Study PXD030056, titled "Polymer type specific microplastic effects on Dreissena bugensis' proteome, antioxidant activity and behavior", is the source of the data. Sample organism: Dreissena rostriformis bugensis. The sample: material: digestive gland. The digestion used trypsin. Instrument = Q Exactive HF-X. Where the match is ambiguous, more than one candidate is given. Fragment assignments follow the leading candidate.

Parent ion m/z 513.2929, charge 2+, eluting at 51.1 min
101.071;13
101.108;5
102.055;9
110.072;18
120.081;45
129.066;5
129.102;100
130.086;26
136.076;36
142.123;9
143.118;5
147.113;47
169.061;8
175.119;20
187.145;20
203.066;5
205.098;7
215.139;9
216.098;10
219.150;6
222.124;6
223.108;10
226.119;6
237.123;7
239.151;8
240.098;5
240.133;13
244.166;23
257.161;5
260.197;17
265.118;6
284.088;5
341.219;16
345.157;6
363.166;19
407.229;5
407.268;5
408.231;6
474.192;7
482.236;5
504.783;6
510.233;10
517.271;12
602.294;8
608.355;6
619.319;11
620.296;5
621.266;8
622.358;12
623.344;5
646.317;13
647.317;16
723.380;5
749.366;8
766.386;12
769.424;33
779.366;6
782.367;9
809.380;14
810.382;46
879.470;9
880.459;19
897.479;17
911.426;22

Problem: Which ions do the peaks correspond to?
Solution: [(147.113, "y1"), (260.197, "y2"), (407.268, "y3"), (622.358, "y5"), (769.424, "y6"), (897.479, "y7"), (257.161, "b2"), (619.319, "b5"), (766.386, "b6"), (879.470, "b7"), (129.102, "y1-H2O"), (130.086, "y1-NH3"), (880.459, "y7-NH3"), (239.151, "b2-H2O"), (240.133, "b2-NH3"), (602.294, "b5-NH3"), (749.366, "b6-NH3"), (101.108, "a1"), (504.783, "prec-NH3++"), (345.157, "internal QFS-H2O"), (363.166, "internal QFS"), (510.233, "internal FSQF"), (101.071, "immonium Q"), (120.081, "immonium F")]

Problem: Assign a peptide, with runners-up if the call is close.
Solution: KQFSQFIK [99%]

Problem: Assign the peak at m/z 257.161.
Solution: The ion at m/z 257.161 is b2, corresponding to the first 2 residues (KQ), charge 1+.